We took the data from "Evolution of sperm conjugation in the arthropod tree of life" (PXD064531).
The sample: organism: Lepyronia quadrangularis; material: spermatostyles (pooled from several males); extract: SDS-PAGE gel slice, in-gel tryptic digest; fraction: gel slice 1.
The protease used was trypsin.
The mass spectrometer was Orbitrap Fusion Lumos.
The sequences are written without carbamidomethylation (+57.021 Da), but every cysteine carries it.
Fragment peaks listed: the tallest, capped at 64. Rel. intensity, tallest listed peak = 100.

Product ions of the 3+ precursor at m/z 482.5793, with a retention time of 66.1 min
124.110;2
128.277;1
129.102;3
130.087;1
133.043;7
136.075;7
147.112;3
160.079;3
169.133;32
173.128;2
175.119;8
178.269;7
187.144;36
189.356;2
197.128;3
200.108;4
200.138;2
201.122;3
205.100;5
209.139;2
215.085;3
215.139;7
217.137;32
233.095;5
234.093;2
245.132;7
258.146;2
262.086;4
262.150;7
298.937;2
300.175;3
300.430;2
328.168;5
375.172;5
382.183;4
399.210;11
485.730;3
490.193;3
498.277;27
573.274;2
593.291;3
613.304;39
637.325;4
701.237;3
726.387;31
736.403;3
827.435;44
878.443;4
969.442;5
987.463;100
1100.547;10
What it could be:
- IMTICTIDVHSR - 99%
Formula: C60H104N18O19S2; Theoretical neutral mass: 1444.7167 Da; Precursor mass error: -0.4 ppm; Backbone bonds with an ion: 10 of 11; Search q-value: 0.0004
Ions assigned: 133.04 [imm. C(cam)]; 175.12 [y1]; 187.14 [TI-CO internal]; 197.13 [TI-H2O internal]; 200.11 [y3^2+]; 205.10 [MT-CO internal]; 215.09 [MT-H2O internal]; 215.14 [TI internal]; 217.14 [a2]; 233.10 [MT internal]; 245.13 [b2]; 262.09 [CT internal]; 262.15 [y2]; 328.17 [b3-H2O]; 382.18 [y3-NH3]; 399.21 [y3]; 490.19 [CTID internal]; 498.28 [y4]; 613.30 [y5]; 726.39 [y6]; 827.44 [y7]; 987.46 [y8]; 1100.55 [y9]